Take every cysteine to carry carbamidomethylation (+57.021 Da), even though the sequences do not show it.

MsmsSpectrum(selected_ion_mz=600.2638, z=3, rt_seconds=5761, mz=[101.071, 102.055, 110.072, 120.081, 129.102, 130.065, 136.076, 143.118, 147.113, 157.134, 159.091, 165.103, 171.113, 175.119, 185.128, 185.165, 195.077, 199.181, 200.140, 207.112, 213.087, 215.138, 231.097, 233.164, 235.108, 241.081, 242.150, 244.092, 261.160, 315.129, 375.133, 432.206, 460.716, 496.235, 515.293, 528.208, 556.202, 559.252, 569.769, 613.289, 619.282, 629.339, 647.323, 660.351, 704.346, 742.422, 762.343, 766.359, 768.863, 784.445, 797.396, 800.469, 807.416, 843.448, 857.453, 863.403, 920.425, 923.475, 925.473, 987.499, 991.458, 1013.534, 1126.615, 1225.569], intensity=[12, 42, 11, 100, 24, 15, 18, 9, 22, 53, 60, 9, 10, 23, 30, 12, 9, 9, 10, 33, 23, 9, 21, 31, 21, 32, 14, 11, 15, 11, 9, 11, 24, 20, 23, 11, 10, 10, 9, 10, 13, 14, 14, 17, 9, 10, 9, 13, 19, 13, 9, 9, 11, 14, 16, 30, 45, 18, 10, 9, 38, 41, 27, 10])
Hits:
  EEEWSFAGPFGHYDK (very strong)
Chemical formula: C84H107N19O26 | Matched intensity: 48% | Bonds covered: 7 of 14 | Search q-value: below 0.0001 | Neutral mass: 1797.770 Da | Residues the ladder does not order: E1-W4, P9-F10, G11-D14
Fragment matches:
y1	147.113
y5	619.282
y7	863.403
y7^2	432.206
y8	920.425
y8^2	460.716
y9	991.458
y9^2	496.235
y10^2	569.769
y11	1225.569
y11^2	613.289
y1-18	129.102
b2-18	241.081
b4-18	556.202
a1	102.055
a2	231.097
int. SF-28	207.112
int. SF	235.108
Imm-H	110.072
Imm-F	120.081
Imm-Y	136.076
Imm-W	159.091
Probable second peptide in the scan: LAGADMIIGVDINPDRK (3+), giving b2 185.128, b3 242.150, y4 515.293, b6 559.252, y5 629.339, y6 742.422, y7 857.453, y9 1013.534, y10 1126.615

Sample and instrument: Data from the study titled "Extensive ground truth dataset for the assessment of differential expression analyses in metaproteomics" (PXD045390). The proteins underwent trypsin digestion. MS instrument: Orbitrap Exploris 480 | fragmentation: HCD.